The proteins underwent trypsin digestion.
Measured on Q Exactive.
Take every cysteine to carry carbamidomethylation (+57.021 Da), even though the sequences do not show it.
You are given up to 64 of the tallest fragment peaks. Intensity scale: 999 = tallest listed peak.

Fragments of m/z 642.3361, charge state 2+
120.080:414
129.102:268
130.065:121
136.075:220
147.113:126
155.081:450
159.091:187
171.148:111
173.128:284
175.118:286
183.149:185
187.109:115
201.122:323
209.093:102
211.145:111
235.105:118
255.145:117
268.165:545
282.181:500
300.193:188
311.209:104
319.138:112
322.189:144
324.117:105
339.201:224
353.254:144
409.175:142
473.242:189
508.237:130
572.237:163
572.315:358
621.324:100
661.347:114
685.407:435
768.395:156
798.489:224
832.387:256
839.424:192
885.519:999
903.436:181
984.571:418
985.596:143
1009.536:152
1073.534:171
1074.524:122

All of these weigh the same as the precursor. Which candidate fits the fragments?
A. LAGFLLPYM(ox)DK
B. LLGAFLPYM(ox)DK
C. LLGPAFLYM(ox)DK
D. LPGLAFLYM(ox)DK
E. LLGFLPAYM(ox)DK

LPGLAFLYM(ox)DK, labeled D. Series b and y, matched ions: 3 for A, 3 for B, 5 for C, 8 for D and 3 for E.

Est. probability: 99%
Peak assignments: 268.165 (b3), 120.080 (imm F), 129.102 (y1-H2O), 832.387 (y6), 339.201 (internal-PGLA), 136.075 (imm Y), 839.424 (y7-CH4SO), 183.149 (a2), 903.436 (y7), 1073.534 (y9), 572.237 (y4), 768.395 (y6-CH4SO), 1009.536 (y9-CH4SO), 409.175 (y3), 508.237 (y4-CH4SO), 147.113 (y1), 211.145 (b2), 621.324 (y5-CH4SO)